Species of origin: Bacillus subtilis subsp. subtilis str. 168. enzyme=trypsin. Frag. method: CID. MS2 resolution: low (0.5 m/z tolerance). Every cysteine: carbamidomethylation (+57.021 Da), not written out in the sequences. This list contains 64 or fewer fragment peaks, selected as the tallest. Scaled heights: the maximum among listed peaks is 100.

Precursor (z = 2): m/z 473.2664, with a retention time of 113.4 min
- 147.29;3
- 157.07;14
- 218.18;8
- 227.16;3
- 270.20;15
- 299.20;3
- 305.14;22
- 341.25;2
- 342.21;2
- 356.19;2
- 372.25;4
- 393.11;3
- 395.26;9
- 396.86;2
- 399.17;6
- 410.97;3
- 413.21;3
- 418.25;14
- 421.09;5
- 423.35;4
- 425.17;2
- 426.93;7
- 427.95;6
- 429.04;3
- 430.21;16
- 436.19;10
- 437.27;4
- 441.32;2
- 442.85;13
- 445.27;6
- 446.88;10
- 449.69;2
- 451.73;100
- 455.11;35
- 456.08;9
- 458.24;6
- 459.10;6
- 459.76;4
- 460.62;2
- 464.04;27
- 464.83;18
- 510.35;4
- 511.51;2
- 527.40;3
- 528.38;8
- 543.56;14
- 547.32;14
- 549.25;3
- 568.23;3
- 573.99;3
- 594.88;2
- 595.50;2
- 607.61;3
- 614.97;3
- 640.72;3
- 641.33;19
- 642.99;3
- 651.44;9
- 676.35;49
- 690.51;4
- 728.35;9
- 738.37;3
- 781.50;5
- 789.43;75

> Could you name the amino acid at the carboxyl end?
K, that is, lysine.

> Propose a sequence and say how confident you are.
[Carbamyl]-IIEELSAK (0.85)

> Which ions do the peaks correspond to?
218.18 y2, 305.14 y3, 418.25 y4, 547.32 y5, 676.35 y6, 789.43 y7, 395.26 y7^2+, 157.07 b1, 270.20 b2, 399.17 b3, 528.38 b4, 641.33 b5, 728.35 b6, 510.35 b4-18, 781.50 b7-18